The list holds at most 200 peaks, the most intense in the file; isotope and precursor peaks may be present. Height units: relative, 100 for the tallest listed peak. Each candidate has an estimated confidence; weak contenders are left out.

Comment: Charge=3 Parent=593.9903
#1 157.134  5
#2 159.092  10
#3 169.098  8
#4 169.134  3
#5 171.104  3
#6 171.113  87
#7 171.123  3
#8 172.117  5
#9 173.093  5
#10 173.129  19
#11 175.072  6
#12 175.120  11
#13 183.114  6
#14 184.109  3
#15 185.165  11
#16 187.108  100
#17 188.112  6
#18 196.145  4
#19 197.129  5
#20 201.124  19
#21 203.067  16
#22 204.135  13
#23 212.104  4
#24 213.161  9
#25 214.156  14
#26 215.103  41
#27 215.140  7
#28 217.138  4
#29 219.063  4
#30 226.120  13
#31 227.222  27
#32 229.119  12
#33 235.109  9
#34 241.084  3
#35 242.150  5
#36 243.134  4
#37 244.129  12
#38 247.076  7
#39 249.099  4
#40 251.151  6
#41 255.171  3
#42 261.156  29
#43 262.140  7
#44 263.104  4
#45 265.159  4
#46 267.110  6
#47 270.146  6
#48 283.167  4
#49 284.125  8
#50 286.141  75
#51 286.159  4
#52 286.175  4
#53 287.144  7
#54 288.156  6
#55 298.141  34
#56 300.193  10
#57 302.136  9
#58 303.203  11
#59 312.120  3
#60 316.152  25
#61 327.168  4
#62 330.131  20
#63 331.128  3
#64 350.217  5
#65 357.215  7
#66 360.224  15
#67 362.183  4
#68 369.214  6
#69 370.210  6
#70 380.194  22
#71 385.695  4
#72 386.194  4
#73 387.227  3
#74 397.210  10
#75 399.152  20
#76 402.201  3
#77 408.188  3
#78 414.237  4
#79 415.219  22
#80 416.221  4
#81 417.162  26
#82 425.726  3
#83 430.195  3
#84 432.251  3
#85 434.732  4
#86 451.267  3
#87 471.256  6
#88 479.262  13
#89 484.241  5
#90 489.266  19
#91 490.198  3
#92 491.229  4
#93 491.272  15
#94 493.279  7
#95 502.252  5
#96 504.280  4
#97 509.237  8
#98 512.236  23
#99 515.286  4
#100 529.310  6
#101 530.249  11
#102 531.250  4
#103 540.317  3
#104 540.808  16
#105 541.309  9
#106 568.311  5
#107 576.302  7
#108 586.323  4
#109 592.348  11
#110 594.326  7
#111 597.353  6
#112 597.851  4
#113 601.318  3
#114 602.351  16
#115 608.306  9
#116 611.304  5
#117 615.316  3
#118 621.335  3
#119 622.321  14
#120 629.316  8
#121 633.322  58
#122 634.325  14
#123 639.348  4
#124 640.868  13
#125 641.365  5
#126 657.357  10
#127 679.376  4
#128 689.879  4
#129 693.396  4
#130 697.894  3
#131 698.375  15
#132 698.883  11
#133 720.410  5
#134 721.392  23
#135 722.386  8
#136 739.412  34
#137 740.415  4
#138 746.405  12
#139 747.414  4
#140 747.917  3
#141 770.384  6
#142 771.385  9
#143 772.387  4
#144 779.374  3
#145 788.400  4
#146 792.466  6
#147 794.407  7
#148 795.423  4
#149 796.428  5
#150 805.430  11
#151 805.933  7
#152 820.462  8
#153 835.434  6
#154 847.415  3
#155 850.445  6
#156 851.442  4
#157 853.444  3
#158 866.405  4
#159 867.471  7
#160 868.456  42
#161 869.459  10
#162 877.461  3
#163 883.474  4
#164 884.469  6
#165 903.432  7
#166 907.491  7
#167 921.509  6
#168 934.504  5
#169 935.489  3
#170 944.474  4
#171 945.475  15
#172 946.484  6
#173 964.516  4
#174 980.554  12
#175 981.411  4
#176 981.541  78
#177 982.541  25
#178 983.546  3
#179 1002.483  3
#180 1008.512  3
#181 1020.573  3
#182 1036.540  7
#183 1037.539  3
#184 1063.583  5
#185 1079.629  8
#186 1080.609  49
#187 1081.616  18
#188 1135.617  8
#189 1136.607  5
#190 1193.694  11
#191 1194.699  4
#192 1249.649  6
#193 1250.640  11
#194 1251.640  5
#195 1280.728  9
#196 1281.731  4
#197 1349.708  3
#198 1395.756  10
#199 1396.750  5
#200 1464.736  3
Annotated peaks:
261.156,y2+
360.224,y3+
489.266,y4+
602.351,y5+
739.412,y6+
370.210,y6++
868.456,y7+
434.732,y7++
981.541,y8+
491.272,y8++
1080.609,y9+
540.808,y9++
1193.694,y10+
597.353,y10++
1280.728,y11+
640.868,y11++
1395.756,y12+
698.375,y12++
805.430,y14++
171.113,b2+
286.141,b3+
244.129,y2-NH3+
471.256,y4-H2O+
722.386,y6-NH3+
850.445,y7-H2O+
425.726,y7-H2O++
964.516,y8-NH3+
1063.583,y9-NH3+
796.428,y14-H2O++
284.125,int(VDS-H2O)
298.141,int(DSL-H2O)
300.193,int(SLV)
302.136,int(VDS)
316.152,int(DSL)
330.131,int(DVD)
362.183,int(IEH-H2O)
380.194,int(IEH)
415.219,int(VDSL)
417.162,int(DVDS)
479.262,int(VIEH)
493.279,int(IEHI)
509.237,int(EHIQ(deam))
172.117,b2+ iso1
287.144,b3+ iso1
416.221,int(VDSL) iso1
541.309,y9++ iso1
597.851,y10++ iso1
641.365,y11++ iso1
740.415,y6+ iso1
805.933,y14++ iso1
851.442,y7-H2O+ iso1
869.459,y7+ iso1
982.541,y8+ iso1
983.546,y8+ iso2
1081.616,y9+ iso1
1194.699,y10+ iso1
1281.731,y11+ iso1
1396.750,y12+ iso1
Likeliest peptide: GLDVDSLVIEHIQ(deam)VNK, 98%
Chemical formula: C78H130N20O27 | Theoretical neutral mass: 1778.9414 Da | Mass error: +4.3 ppm | Intensity explained: 46% | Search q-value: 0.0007 | Precursor neutral mass: 1778.949 Da | Order taken from the database: G1-L2, N15-K16

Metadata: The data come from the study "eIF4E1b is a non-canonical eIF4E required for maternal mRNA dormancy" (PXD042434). The material is from Danio rerio. The peptides come from proteins digested with trypsin. These are HCD spectra.